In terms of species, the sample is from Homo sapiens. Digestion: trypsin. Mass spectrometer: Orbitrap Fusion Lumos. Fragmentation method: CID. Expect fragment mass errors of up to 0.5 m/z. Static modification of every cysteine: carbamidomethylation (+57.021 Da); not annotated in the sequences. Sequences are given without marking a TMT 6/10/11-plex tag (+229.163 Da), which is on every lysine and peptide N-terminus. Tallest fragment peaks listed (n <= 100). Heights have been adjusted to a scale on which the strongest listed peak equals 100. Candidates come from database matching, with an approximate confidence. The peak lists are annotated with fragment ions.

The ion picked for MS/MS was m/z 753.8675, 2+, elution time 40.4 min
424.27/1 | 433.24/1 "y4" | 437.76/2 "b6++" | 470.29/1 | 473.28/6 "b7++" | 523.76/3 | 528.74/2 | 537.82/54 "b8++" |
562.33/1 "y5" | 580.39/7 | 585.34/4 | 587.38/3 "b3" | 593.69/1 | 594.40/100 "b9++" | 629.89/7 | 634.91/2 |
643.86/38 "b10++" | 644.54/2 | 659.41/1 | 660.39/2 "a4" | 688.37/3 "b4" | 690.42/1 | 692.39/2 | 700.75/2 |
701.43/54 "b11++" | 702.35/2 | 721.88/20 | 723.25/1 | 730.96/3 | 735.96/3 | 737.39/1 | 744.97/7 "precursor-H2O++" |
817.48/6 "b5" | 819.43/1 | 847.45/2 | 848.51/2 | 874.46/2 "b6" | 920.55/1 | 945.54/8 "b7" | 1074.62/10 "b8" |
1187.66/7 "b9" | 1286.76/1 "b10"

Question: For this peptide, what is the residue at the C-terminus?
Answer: Residue: serine (S).

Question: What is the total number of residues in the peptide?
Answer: It has 12 residues.

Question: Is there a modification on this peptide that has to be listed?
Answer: The answer is no.

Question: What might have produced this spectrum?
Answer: GHYTEGAELVDS
Estimated confidence: near certain
Could also be: nothing close

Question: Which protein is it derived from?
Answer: Tubulin beta-3 chain (TUBB3, Q13509), residues 104 to 115 (not unique: other genes encoding it, 4).

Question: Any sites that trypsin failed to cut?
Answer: The peptide contains none.

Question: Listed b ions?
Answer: b3, b4, b5, b6, b7, b8, b9, b10 and b11.